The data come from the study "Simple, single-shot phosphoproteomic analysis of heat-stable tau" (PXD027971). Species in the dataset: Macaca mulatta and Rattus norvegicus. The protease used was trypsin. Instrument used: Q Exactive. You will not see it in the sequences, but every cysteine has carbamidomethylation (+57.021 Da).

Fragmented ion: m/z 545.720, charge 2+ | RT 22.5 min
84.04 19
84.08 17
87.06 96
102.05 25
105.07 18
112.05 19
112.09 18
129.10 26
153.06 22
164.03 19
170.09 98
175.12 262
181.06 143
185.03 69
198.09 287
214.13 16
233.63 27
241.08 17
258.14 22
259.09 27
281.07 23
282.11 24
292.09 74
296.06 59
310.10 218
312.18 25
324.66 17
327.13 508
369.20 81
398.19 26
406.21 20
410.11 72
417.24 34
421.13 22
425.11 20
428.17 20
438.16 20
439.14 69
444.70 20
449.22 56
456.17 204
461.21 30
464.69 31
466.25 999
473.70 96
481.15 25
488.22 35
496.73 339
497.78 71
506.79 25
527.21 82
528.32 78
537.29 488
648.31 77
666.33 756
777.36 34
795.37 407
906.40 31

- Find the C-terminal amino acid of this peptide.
  Arginine, symbol R.

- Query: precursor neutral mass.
  The expression (m/z − 1.00728) × 2 evaluates to 1089.425 Da.

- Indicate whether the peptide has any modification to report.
  Yes. Mods: phosphorylation on S1.

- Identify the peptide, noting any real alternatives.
  1. S[+79.9663]QEEAPGHR (confident)

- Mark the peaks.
  y4 at 466.25, y6 at 666.33, b3-H3PO4 at 327.13, y5 at 537.29, y7 at 795.37, parent-H3PO4^2 at 496.73, b2-H3PO4 at 198.09, y1 at 175.12, b4-H3PO4 at 456.17, b5-H3PO4 at 527.21, y3 at 369.20, y6-H2O at 648.31, b2 at 296.06, y4-NH3 at 449.22, y7-H2O at 777.36, y8-NH3 at 906.40, y4^2 at 233.63, internal-EE at 259.09, y7^2 at 398.19, imm E at 102.05, y2 at 312.18, b3 at 425.11, imm E-H2O at 84.04, imm R-NH3 at 112.09, internal-EE-H2O at 241.08, y6-H2O^2 at 324.66

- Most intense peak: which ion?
  The ion observed at m/z 466.25 is y4. It represents the last 4 residues (PGHR), charge 1+.

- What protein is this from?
  Neurosecretory protein VGF (Vgf, P20156, Rattus norvegicus), residues 423 to 431.